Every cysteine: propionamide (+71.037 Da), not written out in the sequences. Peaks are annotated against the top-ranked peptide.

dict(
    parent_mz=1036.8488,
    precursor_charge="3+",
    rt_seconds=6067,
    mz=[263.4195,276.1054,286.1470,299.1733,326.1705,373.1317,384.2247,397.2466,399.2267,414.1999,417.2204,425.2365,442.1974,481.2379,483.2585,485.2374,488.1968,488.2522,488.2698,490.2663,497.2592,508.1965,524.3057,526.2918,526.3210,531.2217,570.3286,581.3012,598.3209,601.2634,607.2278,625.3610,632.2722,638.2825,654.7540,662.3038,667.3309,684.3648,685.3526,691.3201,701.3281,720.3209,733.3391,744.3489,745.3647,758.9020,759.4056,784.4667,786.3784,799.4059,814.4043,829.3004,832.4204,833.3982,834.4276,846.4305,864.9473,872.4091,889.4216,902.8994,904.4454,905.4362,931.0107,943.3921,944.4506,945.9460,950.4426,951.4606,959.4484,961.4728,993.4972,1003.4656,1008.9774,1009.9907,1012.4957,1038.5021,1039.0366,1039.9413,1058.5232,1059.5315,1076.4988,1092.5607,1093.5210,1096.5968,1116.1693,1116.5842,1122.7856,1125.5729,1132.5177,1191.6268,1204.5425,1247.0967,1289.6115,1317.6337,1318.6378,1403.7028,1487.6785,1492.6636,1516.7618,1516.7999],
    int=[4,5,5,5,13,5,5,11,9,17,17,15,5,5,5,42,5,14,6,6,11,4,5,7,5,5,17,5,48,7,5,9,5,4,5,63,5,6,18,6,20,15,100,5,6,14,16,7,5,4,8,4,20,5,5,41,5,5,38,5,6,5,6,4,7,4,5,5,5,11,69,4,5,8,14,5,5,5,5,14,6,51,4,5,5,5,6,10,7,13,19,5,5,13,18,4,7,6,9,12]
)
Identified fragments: 417.2204: y3 +NQR; 488.2522: y4 +A; 662.3038: y5 +C; 733.3391: y6 +A; 846.4305: y7 +L; 993.4972: y8 +F; 497.2592: y8++; 1092.5607: y9 +V; 1191.6268: y10 +V; 1516.7999: y13 +PDL; 758.9020: y13++; 414.1999: b4; 485.2374: b5 +A; 598.3209: b6 +L; 685.3526: b7 +S; 832.4204: b8 +F; 961.4728: b9 +E; 1076.4988: b10 +D; 1204.5425: b11 +Q; 1317.6337: b12 +I; 286.1470: y2-NH3; 1247.0967: y21-H2O++; 1403.7028: y24-NH3++; 581.3012: b6-NH3; 814.4043: b8-H2O; 944.4506: b9-NH3; 570.3286: a6; 299.1733: internal-VAQ; 326.1705: internal-PDL; 384.2247: internal-AQAL; 488.1968: internal-CANQ; 524.3057: internal-PDLVV; 531.2217: internal-DQIC; 759.4056: y13++ M+1; 1318.6378: b12 M+1
Top hit: DVAQALSFEDQICTPDLVVFLACANQR
How sure: confident
Theoretical neutral mass: 3107.5056 Da
Precursor mass error: +6.1 ppm
Matched intensity: 62%
Cleavages seen: 18 of 26
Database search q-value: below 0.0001
Source protein: Adenylate kinase isoenzyme 5 (AK5, Q9Y6K8)
Taxon: Homo sapiens
Order taken from the database: D1-Q4, C13-T14, P15-L17, N25-R27

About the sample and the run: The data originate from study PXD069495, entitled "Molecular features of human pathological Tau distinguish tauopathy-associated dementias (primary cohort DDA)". The sample is from Homo sapiens. For digestion, trypsin was used. Measured on timsTOF Pro.